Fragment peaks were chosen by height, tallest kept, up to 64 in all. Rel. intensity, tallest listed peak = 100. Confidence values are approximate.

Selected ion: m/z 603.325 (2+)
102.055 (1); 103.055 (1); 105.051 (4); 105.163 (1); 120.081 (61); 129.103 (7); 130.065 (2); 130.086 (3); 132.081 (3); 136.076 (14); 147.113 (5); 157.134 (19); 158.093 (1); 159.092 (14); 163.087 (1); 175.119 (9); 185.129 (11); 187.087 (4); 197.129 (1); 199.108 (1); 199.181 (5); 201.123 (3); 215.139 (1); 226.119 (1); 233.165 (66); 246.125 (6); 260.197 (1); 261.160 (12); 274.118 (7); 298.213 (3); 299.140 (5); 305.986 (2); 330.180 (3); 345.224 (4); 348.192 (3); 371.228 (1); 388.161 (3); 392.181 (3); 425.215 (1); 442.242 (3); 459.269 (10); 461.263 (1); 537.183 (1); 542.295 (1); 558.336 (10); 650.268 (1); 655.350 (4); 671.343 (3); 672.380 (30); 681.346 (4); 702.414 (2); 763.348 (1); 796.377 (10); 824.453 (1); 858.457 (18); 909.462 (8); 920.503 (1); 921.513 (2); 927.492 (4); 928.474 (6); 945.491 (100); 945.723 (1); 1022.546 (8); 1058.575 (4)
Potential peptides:
  FISWNVNGIR (prob. 99%)
Modifications: none | Formula: C56H84N16O14 | Calculated mass: 1204.6353 Da | Intensity explained: 70% | Cleavages seen: 8 of 9 | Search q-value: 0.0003 | Protein match: Exodeoxyribonuclease (exoA, Q18BK4) | Taxon: Clostridioides difficile | Neutral mass: 1204.635 Da | Residues the ladder does not order: G8-I9
Fragment matches:
175.119: y1
345.224: y3
459.269: y4
558.336: y5
672.380: y6
858.457: y7
945.491: y8
1058.575: y9
261.160: b2
348.192: b3
158.093: y1-NH3
442.242: y4-NH3
655.350: y6-NH3
330.180: b3-H2O
233.165: a2
201.123: internal IS
246.125: internal SW-CO
274.118: internal SW
388.161: internal SWN
120.081: Imm-F
159.092: Imm-W

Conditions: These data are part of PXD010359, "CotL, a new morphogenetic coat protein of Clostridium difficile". The material is from Clostridioides difficile 630. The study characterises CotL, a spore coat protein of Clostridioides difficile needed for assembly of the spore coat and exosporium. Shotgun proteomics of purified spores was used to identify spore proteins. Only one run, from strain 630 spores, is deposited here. The digestion used trypsin. The instrument was Q Exactive HF, and the fragmentation method was HCD.